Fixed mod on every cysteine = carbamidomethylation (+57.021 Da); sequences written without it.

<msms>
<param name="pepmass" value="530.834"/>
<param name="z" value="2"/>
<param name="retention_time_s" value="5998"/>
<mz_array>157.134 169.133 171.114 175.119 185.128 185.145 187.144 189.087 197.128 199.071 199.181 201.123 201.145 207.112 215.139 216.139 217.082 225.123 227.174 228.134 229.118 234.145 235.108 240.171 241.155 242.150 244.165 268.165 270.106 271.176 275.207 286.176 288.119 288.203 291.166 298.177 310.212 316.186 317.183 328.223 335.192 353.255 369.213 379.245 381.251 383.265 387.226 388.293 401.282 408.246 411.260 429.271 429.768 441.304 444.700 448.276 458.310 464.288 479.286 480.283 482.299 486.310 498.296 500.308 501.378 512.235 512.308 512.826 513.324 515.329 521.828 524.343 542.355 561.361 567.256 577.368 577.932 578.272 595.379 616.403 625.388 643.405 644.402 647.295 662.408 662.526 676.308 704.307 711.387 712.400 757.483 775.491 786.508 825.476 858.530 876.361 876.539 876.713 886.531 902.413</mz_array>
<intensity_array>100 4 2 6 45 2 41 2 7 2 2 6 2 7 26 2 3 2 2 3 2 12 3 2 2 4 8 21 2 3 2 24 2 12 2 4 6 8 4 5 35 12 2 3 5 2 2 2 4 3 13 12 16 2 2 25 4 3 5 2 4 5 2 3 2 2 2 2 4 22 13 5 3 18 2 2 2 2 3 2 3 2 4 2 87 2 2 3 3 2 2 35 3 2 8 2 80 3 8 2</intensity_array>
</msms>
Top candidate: ALTLTIITSK (high, 99%)
Intensity explained: 74%; Bond coverage: 7 of 9; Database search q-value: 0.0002; Organism: Aquifex aeolicus; Residues the ladder does not order: A1-L2, S9-K10
Fragment matches:
y2: 234.145
y3: 335.192
y4: 448.276
y5: 561.361
y6: 662.408
y7: 775.491
y8: 876.539
b2: 185.128
b3: 286.176
b5: 500.308
y3-H2O: 317.183
y6-H2O: 644.402
y7-H2O: 757.483
y7-H2O²⁺: 379.245
y8-H2O: 858.530
y8-H2O²⁺: 429.768
y9-H2O²⁺: 486.310
b3-H2O: 268.165
b4-H2O: 381.251
b5-H2O: 482.299
b6-H2O: 595.379
a2: 157.134
precursor-H2O²⁺: 521.828
LT-CO internal: 187.144
TS internal: 189.087
LT-H2O internal: 197.128
II-CO internal: 199.181
LT internal: 215.139
II internal: 227.174
TLT-H2O internal: 298.177
LTL-H2O internal: 310.212
TLT internal: 316.186
LTL internal: 328.223
LTLT internal: 429.271
LTII internal: 441.304
Further peaks fit a co-eluting peptide: ASEALEDLKGDNHDQQLGIDIIKK (5+, m/z 530.88): y2 275.207, b3 288.119, y3 388.293, y4 501.378, y5 616.403, y7 786.508

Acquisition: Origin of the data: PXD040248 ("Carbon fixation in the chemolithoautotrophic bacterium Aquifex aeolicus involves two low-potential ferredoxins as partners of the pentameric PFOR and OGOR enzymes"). Sampled organism(s): Aquifex aeolicus. Recorded for this sample: strain: VF5; material: cells; medium: SME mineral medium with H2/CO2 and thiosulfate; time: late exponential phase; extract: soluble fraction. The proteins underwent trypsin digestion. MS instrument: Q Exactive | fragmentation: HCD.